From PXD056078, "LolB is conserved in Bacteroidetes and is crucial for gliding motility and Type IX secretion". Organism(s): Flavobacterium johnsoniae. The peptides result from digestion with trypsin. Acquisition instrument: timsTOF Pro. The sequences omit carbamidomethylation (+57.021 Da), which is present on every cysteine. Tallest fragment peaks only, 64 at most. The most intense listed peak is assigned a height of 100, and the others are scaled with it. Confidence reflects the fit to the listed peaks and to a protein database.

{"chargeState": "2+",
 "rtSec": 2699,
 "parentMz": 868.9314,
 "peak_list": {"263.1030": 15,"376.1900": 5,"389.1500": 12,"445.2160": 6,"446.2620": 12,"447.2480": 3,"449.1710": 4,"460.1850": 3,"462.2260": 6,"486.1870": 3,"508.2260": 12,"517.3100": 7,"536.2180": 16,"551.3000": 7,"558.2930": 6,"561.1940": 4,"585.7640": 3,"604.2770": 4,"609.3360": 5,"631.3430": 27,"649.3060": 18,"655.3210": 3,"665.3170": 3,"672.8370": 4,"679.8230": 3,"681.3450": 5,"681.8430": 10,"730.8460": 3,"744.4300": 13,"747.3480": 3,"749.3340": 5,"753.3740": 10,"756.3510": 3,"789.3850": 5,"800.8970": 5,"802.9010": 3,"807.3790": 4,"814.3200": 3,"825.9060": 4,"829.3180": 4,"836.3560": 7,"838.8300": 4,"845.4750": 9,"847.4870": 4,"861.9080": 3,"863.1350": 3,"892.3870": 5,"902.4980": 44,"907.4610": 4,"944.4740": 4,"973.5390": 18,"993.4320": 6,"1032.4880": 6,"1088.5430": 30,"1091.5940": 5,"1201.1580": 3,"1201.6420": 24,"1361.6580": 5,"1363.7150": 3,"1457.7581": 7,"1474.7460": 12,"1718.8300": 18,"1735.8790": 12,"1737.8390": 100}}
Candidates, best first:
  DFICLDAGTINAGIEK [leaning]
  DFICLDAGTLNAGIEK [doubtful]
The I/L forms fit the peaks equally well.
Measured neutral mass: 1735.848 Da
Assigned peaks for the first candidate: 902.50 y(9); 1088.54 y(11); 631.34 y(6); 1201.64 y(12); 973.54 y(10); 649.31 b(5); 536.22 b(4); 263.10 b(2); 744.43 y(7); 389.15 internal CLD; 508.23 a(4); 446.26 y(4); 1474.75 y(14); 845.48 y(8); 1457.76 y(14)-NH3; 993.43 b(9); 681.35 y(13)^2; 892.39 b(8); 1361.66 y(13); 376.19 b(3); 672.84 y(13)-NH3^2; 802.90 y(15)-NH3^2; 460.19 internal CLDA